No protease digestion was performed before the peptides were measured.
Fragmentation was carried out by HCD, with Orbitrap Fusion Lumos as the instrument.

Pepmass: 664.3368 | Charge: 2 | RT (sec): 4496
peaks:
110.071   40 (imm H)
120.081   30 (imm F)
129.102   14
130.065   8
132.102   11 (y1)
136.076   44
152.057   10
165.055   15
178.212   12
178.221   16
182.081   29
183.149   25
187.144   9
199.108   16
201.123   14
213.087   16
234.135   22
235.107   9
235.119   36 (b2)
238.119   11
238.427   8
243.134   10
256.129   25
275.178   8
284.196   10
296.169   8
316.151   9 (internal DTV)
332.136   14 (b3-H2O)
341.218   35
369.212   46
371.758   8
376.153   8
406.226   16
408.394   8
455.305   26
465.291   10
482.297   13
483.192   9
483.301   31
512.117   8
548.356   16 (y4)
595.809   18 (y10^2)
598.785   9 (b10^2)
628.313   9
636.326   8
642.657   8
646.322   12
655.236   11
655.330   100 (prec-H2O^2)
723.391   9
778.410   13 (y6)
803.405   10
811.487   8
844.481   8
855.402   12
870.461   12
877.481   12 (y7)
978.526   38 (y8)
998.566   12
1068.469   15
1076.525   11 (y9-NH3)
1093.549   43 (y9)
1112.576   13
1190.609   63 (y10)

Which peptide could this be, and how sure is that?
HPDTVDDLFRL
Certainty: very strong
Other possibilities: nothing close

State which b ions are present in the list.
b2 and b10.

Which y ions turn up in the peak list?
y1, y4, y6, y7, y8, y9 and y10.